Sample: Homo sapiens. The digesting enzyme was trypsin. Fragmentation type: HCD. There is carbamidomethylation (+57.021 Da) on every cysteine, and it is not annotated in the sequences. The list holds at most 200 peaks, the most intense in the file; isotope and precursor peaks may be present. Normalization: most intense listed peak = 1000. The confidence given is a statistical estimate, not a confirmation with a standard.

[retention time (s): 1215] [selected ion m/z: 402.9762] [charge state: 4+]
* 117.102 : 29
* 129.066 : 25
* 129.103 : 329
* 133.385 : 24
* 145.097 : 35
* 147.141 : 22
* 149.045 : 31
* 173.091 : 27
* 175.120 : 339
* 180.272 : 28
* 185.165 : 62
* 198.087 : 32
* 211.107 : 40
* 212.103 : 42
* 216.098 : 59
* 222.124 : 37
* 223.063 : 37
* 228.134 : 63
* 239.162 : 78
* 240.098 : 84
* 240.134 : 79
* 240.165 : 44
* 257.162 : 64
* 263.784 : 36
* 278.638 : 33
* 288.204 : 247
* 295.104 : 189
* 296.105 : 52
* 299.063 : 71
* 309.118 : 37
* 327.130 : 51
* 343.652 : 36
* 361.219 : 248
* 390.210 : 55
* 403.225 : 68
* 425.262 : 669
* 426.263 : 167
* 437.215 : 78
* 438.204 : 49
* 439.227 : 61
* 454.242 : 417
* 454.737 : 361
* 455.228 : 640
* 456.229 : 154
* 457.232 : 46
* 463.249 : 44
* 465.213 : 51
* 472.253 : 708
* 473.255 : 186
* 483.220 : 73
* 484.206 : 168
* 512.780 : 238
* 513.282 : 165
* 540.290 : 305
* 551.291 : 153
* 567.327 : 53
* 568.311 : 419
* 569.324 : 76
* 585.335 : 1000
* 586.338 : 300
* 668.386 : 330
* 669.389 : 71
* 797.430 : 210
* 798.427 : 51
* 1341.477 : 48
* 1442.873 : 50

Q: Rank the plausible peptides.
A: KQSQLVQEKDHLR
Confidence: 0.99

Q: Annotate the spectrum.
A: 585.335 b(5), 472.253 b(4), 425.262 y(3), 455.228 b(4)-NH3, 568.311 b(5)-NH3, 454.242 b(4)-H2O, 454.737 y(7)-NH3²⁺, 175.120 y(1), 668.386 y(5), 540.290 y(4), 586.338 b(5) 13C, 288.204 y(2), 512.780 y(8)²⁺, 797.430 y(6), 473.255 b(4) 13C, 426.263 y(3) 13C, 513.282 y(8)²⁺ 13C, 456.229 b(4)-NH3 13C, 240.134 b(2)-NH3, 569.324 y(9)²⁺, 669.389 y(5) 13C, 257.162 b(2), 228.134 int(VQ), 216.098 int(QS), 390.210 y(6)-H2O²⁺, 567.327 b(5)-H2O, 798.427 y(6) 13C, 457.232 b(4)-NH3 13C2, 463.249 y(7)²⁺, 198.087 int(QS-H2O)

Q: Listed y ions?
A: y1, y2, y3, y4, y5, y6, y7, y8 and y9.